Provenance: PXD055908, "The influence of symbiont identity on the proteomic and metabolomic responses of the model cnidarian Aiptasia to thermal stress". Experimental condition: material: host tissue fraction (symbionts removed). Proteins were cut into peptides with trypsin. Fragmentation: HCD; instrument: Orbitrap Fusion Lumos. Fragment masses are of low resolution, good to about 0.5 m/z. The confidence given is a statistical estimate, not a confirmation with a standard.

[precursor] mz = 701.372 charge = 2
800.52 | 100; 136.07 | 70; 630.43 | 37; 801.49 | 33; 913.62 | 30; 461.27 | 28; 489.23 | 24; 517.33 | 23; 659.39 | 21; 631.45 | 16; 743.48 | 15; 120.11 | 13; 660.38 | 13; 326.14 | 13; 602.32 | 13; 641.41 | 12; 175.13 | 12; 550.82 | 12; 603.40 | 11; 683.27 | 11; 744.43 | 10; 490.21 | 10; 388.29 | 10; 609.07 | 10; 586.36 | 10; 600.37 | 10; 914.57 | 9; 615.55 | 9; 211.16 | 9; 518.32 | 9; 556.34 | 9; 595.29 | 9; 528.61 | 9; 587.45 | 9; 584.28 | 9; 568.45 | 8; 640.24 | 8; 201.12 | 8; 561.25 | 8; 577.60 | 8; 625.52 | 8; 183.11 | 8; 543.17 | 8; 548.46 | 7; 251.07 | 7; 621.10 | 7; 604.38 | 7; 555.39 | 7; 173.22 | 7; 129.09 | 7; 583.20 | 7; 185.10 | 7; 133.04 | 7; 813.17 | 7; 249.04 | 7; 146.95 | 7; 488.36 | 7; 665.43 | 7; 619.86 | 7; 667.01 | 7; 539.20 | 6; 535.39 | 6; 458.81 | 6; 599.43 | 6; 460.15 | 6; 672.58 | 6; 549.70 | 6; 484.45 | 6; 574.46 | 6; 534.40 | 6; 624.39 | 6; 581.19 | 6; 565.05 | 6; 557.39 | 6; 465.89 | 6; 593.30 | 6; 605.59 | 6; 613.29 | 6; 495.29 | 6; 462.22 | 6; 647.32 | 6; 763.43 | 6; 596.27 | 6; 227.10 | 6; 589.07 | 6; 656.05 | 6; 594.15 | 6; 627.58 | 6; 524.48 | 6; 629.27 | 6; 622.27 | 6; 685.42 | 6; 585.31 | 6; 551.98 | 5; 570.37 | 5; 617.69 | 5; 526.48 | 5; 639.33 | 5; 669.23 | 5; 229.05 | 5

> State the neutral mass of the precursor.
Computed: 1400.729 Da. Method: (m/z − 1.00728) × 2.

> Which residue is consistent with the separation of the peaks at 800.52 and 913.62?
Subtraction gives 113.10, which matches the residue mass of leucine or isoleucine (L/I) (113.08).

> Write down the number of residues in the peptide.
12 amino acid residues.

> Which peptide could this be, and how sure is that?
[Gln->pyro-Glu]-QVDYLGLLENVR
How sure: 99%

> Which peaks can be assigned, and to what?
136.07 (Imm-Y), 175.13 (y1+), 183.11 (a2+), 211.16 (b2+), 326.14 (b3+), 388.29 (y3+), 461.27 (a4+), 489.23 (b4+), 490.21 (b4+ 13C), 517.33 (y4+), 518.32 (y4+ 13C), 584.28 (b5-H2O+), 602.32 (b5+), 630.43 (y5+), 631.45 (y5+ 13C), 641.41 (b6-H2O+), 659.39 (b6+), 743.48 (y6+), 800.52 (y7+), 801.49 (y7+ 13C), 913.62 (y8+), 914.57 (y8+ 13C)